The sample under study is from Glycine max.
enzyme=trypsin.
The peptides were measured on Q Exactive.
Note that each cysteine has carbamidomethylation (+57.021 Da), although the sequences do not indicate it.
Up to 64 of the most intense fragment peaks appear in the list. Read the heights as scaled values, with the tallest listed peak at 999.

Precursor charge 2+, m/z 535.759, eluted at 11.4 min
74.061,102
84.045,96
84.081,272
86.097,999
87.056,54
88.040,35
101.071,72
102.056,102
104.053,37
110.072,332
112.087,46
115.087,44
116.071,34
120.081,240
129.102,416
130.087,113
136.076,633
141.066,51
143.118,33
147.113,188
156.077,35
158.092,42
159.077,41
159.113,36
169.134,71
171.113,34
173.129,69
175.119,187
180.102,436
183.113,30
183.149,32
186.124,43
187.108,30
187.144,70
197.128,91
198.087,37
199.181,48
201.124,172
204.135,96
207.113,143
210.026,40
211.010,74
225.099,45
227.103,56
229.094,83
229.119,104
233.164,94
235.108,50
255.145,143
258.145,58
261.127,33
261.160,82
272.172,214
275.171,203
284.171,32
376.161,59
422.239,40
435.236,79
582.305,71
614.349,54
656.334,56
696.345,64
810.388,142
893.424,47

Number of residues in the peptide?
Residues: 8.

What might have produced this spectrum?
LM[Oxidation]NNFYPR
Estimated confidence: very strong, 99%
Next best: -

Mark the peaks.
L/I immonium at 86.097; Y immonium at 136.076; F immonium at 120.081; y2 at 272.172; y1 at 175.119; y2-NH3 at 255.145; y6 at 810.388; b2-CH4SO at 197.128; y3 at 435.236; y4 at 582.305; y5 at 696.345; int NNF at 376.161; N immonium at 87.056; y7-CH4SO at 893.424; R-NH3 immonium at 112.087; y1-NH3 at 158.092; M immonium at 104.053; b2 at 261.127

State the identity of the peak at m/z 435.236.
m/z 435.236 is assigned as y3, that is, the last 3 residues (YPR), charge 1+.